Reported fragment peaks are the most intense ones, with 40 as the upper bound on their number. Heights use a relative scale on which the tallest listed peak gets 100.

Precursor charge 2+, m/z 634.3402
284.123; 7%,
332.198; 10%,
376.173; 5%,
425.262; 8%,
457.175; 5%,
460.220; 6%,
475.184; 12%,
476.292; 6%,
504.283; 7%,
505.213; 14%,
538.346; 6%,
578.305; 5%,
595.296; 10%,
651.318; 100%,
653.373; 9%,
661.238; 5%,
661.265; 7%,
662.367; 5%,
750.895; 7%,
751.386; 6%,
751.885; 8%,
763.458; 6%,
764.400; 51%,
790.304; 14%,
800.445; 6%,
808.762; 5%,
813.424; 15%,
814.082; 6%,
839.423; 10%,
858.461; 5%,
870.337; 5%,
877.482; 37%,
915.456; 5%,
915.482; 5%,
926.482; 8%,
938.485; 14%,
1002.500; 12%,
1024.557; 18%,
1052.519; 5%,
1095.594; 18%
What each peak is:
y5 651.318
y6 764.400
y7 877.482
y8 1024.557
y9 1095.594
b5 504.283
internal-AFL 332.198
internal-PMF 376.173
internal-PMFE 505.213
Shortlist: {"TAAFLIPMFEK": 0.99}
Modifications: none
Monoisotopic mass: 1266.6682 Da
Precursor mass error: -1.9 ppm
Matched intensity: 52%
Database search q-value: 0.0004
Order taken from the database: T1-A2, P7-K11

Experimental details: The sample under study is from Adineta vaga. Sample conditions: material: whole animal soluble protein extract. Digestion of the proteins employed trypsin. The data come from timsTOF Pro.